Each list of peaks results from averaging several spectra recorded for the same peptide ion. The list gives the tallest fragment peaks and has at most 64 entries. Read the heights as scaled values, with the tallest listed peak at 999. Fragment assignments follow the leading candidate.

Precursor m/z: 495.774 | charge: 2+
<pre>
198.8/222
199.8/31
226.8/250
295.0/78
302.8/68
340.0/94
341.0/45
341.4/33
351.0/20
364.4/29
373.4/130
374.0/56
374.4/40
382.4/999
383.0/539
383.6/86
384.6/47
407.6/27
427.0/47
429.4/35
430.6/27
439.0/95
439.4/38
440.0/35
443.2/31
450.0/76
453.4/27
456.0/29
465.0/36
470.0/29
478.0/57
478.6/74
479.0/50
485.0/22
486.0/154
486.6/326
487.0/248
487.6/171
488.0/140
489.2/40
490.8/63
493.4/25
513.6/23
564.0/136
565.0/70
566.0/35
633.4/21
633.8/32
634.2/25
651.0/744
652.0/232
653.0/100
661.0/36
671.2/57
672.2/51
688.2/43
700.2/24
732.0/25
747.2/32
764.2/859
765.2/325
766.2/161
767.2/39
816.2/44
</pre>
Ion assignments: y6++ (382.4), y6+ (764.2), y5+ (651.0), p-H2O++ (486.6), y6+ 13C (765.2), b2+ (226.8), y5+ 13C (652.0), a2+ (198.8), y4+ (564.0), y7++ (439.0), b3+ (340.0), y3+ (450.0), b6-NH3+ (671.2), b4+ (427.0), b7+ (816.2), b6+ (688.2)
Interpretation: LLLSNM[+15.9949]QR (confidence 99%)
Elemental formula: C41H75N13O13S
Calculated monoisotopic mass: 989.5328 Da
Explained intensity: 58%
Backbone bonds with an ion: 7 of 7
Protein match: Anterior gradient protein 2 homolog (agr2, Q5RZ65)
Location: 155-162
Species: Danio rerio

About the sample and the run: Sample species: Danio rerio. Fragmentation | CID. The fragment scans are low resolution (about ±0.5 m/z).